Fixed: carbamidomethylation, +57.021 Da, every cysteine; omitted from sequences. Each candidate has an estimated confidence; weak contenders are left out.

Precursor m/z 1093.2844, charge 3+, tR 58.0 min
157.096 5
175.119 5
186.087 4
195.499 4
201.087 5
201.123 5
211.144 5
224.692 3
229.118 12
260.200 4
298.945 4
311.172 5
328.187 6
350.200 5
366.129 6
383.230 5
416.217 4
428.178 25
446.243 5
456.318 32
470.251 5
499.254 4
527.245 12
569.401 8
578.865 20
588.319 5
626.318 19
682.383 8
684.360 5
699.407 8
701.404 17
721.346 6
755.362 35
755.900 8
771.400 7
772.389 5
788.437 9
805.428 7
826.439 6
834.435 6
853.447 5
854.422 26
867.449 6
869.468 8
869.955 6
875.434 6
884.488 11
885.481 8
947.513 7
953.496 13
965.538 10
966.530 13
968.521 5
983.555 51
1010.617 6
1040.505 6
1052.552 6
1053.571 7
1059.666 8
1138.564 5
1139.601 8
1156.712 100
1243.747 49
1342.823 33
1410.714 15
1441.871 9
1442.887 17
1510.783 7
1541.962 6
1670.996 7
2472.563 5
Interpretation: IVSTLNAGQVPSQDVVEVVVSPPFVFLPLVK (confidence 90%)
Chemical formula: C154H249N35O43
Precursor mass error: -1.8 ppm
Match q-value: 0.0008
Neutral mass: 3276.831 Da
Residues whose order the peaks leave open: I1-A7, G8-Q9, P11-D14, V15-V18, P23-F26, P28-K31
Interpreted peaks:
* 456.318 = y4+
* 569.401 = y5+
* 1059.666 = y9+
* 1156.712 = y10+
* 578.865 = y10++
* 1243.747 = y11+
* 1342.823 = y12+
* 1441.871 = y13+
* 699.407 = b7+
* 884.488 = b9+
* 983.555 = b10+
* 1410.714 = b14+
* 383.230 = b4-H2O+
* 682.383 = b7-NH3+
* 867.449 = b9-NH3+
* 965.538 = b10-H2O+
* 966.530 = b10-NH3+
* 186.087 = internal-NA
* 201.123 = internal-VE-CO
* 211.144 = internal-LP
* 229.118 = internal-VE
* 328.187 = internal-VVE
* 416.217 = internal-STLN
* 428.178 = internal-PSQD
* 527.245 = internal-PSQDV
* 588.319 = internal-PPFVF
* 626.318 = internal-PSQDVV
* 701.404 = internal-PPFVFL

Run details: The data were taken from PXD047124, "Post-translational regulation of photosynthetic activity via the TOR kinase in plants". Taxonomy: Nicotiana benthamiana. Sample conditions: material: leaf; treatment: biotin labelling; time: 2 h; extract: streptavidin enrichment of biotinylated proteins. Digest: trypsin. Acquisition: HCD on Q Exactive.